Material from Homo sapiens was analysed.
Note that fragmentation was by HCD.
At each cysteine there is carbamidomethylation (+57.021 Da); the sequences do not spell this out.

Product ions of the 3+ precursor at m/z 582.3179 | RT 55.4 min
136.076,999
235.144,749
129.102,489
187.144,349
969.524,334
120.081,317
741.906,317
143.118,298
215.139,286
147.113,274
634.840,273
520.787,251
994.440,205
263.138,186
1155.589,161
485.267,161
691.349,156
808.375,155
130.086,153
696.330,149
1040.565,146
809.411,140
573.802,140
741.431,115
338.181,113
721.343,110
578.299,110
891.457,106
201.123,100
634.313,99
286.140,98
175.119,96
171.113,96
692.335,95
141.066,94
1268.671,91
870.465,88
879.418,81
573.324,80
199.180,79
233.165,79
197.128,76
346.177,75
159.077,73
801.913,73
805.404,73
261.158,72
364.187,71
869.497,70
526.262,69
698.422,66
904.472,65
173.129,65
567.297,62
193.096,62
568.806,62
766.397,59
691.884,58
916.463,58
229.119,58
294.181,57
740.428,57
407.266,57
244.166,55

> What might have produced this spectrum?
YVTIIDAPGHRDFIK (prob. 99%)

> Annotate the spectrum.
147.113 y1 +K, 407.266 y3 +FI, 969.524 y8, 485.267 y8++, 1040.565 y9 +A, 520.787 y9++, 1155.589 y10 +D, 578.299 y10++, 1268.671 y11 +I, 634.840 y11++, 741.906 y13++ +TI, 263.138 b2 +YV, 364.187 b3 +T, 129.102 y1-H2O, 130.086 y1-NH3, 346.177 b3-H2O, 235.144 a2, 173.129 int. VT-CO, 187.144 int. TI-CO, 197.128 int. TI-H2O, 201.123 int. VT, 215.139 int. TI, 229.119 int. ID, 233.165 int. FI-CO, 261.158 int. FI, 120.081 imm(F), 136.076 imm(Y)

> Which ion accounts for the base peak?
It is imm(Y) at m/z 136.076: the immonium ion of tyrosine.

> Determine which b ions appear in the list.
b2 and b3.

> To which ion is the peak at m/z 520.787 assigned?
The peak at m/z 520.787 is the ion y9++, which here means the last 9 residues (APGHRDFIK), charge 2+.

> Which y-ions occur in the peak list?
y1, y3, y8, y9, y10, y11 and y13.